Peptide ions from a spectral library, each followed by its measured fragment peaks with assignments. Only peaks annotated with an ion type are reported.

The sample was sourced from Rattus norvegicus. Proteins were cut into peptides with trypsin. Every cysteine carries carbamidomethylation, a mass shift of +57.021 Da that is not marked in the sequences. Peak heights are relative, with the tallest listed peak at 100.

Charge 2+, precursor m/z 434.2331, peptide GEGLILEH
- 102.055:27 imm. E
- 110.072:58 imm. H
- 143.118:19 GL-CO internal
- 156.077:100 y1
- 159.076:59 a2
- 171.113:12 GL internal
- 187.071:28 b2
- 244.093:18 b3
- 267.109:22 y2-H2O
- 284.197:14 GLI internal
- 285.120:19 y2
- 398.202:11 y3
How sure: 99%

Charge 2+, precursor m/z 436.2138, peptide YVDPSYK
- 129.102:10 y1-H2O
- 130.086:5 y1-NH3
- 136.076:100 imm. Y
- 147.113:7 y1
- 185.092:7 PS internal
- 235.144:28 a2
- 282.108:5 DPS-H2O internal
- 300.119:5 DPS internal
- 310.176:14 y2
- 397.208:6 y3
- 476.252:5 y4-H2O
- 494.261:33 y4
How sure: 98%